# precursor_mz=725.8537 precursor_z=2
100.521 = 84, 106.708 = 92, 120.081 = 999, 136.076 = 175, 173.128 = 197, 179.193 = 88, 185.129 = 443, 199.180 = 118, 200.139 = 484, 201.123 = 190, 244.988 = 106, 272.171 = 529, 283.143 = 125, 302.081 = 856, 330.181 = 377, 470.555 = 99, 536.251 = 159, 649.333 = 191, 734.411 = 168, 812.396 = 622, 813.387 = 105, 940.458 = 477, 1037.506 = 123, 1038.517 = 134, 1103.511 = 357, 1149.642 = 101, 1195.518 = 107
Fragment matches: 536.251: y4, 649.333: y5, 812.396: y6, 940.458: y7, 1103.511: y8, 201.123: b2, 330.181: b3-H2O, 173.128: a2, 120.081: imm(F), 136.076: imm(Y)
Interpretation: LSFYQYLMTER (secure)
PTMs: none
Formula: C67H99N15O19S
Mass error: -2.3 ppm
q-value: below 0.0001
Protein's organism: Liquorilactobacillus hordei
Measured neutral mass: 1449.693 Da
Residues whose order the peaks leave open: L1-S2, M8-R11

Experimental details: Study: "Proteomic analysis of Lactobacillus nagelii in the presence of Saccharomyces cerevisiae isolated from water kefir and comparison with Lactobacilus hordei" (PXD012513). Digestion of the proteins employed trypsin. Measured on Q Exactive HF (HCD).